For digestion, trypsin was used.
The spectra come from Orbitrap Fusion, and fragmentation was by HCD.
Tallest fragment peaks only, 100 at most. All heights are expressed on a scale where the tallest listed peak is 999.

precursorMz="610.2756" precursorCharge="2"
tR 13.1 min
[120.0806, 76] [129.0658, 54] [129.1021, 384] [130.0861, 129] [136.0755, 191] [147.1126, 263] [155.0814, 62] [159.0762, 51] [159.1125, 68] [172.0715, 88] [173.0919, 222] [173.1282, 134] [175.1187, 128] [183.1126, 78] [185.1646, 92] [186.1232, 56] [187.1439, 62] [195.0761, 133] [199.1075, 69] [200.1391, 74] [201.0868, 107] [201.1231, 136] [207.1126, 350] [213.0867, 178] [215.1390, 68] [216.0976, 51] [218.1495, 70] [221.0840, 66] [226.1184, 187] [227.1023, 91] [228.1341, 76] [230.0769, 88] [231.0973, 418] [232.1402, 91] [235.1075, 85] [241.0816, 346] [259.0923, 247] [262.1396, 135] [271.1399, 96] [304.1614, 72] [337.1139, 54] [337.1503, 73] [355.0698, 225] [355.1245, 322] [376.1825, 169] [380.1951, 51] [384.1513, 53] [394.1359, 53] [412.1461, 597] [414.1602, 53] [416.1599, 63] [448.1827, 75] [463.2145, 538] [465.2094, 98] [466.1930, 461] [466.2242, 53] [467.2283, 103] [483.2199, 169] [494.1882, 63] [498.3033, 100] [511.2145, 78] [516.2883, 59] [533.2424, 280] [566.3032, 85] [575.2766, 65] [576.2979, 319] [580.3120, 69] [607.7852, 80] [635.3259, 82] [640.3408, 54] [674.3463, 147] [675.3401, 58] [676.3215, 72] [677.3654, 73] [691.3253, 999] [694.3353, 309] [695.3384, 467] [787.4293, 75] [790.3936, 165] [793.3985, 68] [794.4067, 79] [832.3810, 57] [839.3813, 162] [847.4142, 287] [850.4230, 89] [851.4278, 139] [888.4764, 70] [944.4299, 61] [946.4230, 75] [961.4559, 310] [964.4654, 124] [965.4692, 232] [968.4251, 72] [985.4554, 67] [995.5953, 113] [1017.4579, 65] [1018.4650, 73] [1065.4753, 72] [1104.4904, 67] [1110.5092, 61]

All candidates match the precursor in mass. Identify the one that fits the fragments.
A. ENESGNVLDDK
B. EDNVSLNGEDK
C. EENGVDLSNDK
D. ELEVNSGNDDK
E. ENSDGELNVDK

The answer is C, EENGVDLSNDK.

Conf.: 99%
Annotation:
147.1126: y1
262.1396: y2
376.1825: y3
463.2145: y4
576.2979: y5
691.3253: y6
790.3936: y7
847.4142: y8
961.4559: y9
259.0923: b2
129.1021: y1-H2O
130.0861: y1-NH3
944.4299: y9-NH3
241.0816: b2-H2O
355.1245: b3-H2O
412.1461: b4-H2O
511.2145: b5-H2O
231.0973: a2
271.1399: int NGV